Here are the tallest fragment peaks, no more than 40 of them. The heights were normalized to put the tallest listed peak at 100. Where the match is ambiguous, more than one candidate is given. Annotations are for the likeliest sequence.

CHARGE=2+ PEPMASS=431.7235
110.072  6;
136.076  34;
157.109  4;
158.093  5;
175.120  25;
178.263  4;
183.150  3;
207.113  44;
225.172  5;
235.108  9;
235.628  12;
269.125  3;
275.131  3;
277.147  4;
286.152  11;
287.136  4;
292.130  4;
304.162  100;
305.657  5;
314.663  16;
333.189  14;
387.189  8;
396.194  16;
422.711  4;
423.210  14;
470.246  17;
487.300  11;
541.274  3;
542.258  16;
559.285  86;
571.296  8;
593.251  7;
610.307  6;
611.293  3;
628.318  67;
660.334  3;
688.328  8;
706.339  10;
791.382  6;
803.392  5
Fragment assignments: 157.109: y1-18; 158.093: y1-17; 175.120: y1; 286.152: y2-18; 287.136: y2-17; 304.162: y2; 423.210: p-17(2+); 541.274: b5-18; 542.258: b5-17; 559.285: b5; 593.251: y5; 660.334: a6; 688.328: b6; 706.339: y6
Best hit: RISSDER
Match probability: 0.99
PTMs: none; Error: +2.3 ppm; Matched intensity: 48%; Bonds covered: 4 of 6; From protein: Plasmid partitioning protein RepBf2 (repBf2, Q2JZ82); Protein positions: 256-262; Precursor neutral mass: 861.432 Da; Residues the ladder does not order: S3-D5
Another precursor seems to contribute: AYGTHSAR (2+), giving 235.108: b2; 292.130: b3; 333.189: y3; 470.246: y4; 571.296: y5; 628.318: y6; 791.382: y7

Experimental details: Organism of origin: Rhizobium etli CFN 42. Proteolysis was carried out with trypsin. Fragmentation was carried out by HCD, with LTQ as the instrument.